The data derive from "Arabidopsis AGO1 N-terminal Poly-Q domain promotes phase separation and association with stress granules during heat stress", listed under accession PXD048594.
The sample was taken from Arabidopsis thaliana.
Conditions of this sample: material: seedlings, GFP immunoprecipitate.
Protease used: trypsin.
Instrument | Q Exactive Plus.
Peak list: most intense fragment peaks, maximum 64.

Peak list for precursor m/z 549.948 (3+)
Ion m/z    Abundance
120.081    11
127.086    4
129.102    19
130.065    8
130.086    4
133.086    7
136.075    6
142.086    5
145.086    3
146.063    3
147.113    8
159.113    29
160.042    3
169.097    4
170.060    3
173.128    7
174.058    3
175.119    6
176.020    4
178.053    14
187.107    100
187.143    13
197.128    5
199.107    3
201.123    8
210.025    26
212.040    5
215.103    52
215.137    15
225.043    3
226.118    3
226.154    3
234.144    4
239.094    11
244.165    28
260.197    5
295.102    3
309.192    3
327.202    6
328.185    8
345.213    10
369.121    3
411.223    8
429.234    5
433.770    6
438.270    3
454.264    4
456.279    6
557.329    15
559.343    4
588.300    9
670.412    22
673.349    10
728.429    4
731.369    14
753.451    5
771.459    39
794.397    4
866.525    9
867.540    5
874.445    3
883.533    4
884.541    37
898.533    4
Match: SVGDRLPSFTPEQSK
Confidence in the match: 90%
Mods: none
Elemental formula: C71H114N20O25
Backbone bonds with an ion: 4 of 14
Measured neutral mass: 1646.822 Da
Labelled peaks: 187.11 is b2 | 159.11 is a2 | 129.10 is y1-H2O | 731.37 is y13^2+ | 120.08 is F immonium | 588.30 is y5 | 147.11 is y1 | 169.10 is b2-H2O | 130.09 is y1-NH3 | 234.14 is y2 | 226.12 is b3-H2O